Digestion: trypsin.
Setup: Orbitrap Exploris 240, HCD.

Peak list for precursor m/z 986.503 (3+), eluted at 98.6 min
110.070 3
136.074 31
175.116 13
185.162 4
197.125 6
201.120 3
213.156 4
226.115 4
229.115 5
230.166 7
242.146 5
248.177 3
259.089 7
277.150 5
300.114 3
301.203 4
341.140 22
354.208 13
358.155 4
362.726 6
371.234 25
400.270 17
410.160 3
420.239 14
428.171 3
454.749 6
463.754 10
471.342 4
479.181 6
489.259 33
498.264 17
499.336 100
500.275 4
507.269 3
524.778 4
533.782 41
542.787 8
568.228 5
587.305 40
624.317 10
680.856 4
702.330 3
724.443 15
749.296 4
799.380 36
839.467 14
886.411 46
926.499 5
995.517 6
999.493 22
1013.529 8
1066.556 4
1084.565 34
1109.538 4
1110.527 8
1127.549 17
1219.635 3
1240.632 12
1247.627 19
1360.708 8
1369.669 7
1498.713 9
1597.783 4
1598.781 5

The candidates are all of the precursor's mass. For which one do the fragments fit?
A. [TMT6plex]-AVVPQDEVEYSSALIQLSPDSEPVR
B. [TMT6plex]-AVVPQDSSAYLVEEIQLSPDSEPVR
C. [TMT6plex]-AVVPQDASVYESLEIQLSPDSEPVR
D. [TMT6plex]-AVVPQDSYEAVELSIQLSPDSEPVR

Select B ([TMT6plex]-AVVPQDSSAYLVEEIQLSPDSEPVR).

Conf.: 0.99
Annotated peaks: 175.116: y(1) | 371.234: y(3) | 500.275: y(4) | 587.305: y(5) | 702.330: y(6) | 799.380: y(7) | 886.411: y(8) | 999.493: y(9) | 1127.549: y(10) | 1240.632: y(11) | 1369.669: y(12) | 1498.713: y(13) | 1597.783: y(14) | 301.203: b(1) | 400.270: b(2) | 499.336: b(3) | 724.443: b(5) | 839.467: b(6) | 926.499: b(7) | 1013.529: b(8) | 1084.565: b(9) | 1247.627: b(10) | 1360.708: b(11) | 354.208: y(3)-NH3 | 1109.538: y(10)-H2O | 1110.527: y(10)-NH3 | 995.517: b(8)-H2O | 1066.556: b(9)-H2O | 471.342: a(3) | 1219.635: a(10) | 185.162: internal LV-CO | 197.125: internal VP | 201.120: internal LS | 213.156: internal LV | 226.115: internal PQ | 229.115: internal VE | 242.146: internal IQ | 259.089: internal EE | 277.150: internal YL | 300.114: internal SPD | 341.140: internal PQD | 358.155: internal VEE | 428.171: internal PQDS | 136.074: imm Y | 230.166: whole tag | 1598.781: y(14) isotope